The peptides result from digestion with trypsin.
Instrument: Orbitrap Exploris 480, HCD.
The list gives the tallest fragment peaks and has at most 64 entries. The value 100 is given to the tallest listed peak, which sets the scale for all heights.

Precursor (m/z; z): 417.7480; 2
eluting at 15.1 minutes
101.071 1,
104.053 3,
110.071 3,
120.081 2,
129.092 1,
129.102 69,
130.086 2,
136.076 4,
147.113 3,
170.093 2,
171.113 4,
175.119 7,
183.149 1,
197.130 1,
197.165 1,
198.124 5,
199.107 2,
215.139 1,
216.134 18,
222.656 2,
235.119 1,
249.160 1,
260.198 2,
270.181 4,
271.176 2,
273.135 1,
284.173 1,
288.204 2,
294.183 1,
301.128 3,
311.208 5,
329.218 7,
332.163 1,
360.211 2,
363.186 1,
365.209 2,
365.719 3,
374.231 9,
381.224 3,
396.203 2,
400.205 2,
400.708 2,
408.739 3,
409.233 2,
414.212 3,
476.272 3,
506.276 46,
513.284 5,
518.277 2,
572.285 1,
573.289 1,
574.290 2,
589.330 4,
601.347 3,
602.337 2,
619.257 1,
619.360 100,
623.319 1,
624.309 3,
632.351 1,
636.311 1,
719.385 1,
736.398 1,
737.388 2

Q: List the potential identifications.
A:
1. SKLSMLR [0.99]

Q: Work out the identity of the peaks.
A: 104.053 M immonium | 175.119 y_1 | 198.124 b_2-H2O | 199.107 b_2-NH3 | 216.134 b_2 | 271.176 y_2-NH3 | 288.204 y_2 | 311.208 b_3-H2O | 329.218 b_3 | 332.163 internal-LSM | 365.719 y_6-NH3^2 | 374.231 y_6^2 | 408.739 parent-H2O^2 | 409.233 parent-NH3^2 | 506.276 y_4 | 601.347 y_5-H2O | 602.337 y_5-NH3 | 619.360 y_5